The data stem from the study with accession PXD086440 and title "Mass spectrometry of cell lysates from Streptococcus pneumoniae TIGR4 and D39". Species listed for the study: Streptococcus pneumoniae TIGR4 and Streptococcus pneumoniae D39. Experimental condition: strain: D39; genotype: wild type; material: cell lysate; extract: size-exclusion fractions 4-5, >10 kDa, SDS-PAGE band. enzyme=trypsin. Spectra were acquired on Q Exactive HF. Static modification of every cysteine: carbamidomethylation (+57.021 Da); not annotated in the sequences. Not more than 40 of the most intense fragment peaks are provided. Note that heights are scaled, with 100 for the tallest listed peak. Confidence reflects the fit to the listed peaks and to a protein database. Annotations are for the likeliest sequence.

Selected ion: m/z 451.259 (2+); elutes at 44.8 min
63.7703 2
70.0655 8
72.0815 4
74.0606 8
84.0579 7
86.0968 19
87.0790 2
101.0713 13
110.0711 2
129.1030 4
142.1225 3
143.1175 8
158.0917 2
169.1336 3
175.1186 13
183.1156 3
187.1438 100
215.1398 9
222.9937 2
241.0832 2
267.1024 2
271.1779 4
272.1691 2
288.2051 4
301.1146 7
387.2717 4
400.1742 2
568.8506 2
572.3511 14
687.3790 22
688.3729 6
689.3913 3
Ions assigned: imm V at 72.08, a1 at 74.06, imm L/I at 86.10, imm Q at 101.07, y1-NH3 at 158.09, y1 at 175.12, a2 at 187.14, b2 at 215.14, y2-NH3 at 271.18, y2 at 288.21, DGQ internal at 301.11, y3 at 387.27, y5 at 572.35, y6 at 687.38
Ranking:
- TLDGQVLR (confident)
Modified residues: none
Elemental formula: C38H68N12O13
From protein: Cysteine--tRNA ligase (cysS, Q97S25)
Species: Streptococcus pneumoniae
Precursor neutral mass: 900.503 Da
Order taken from the database: T1-L2, G4-Q5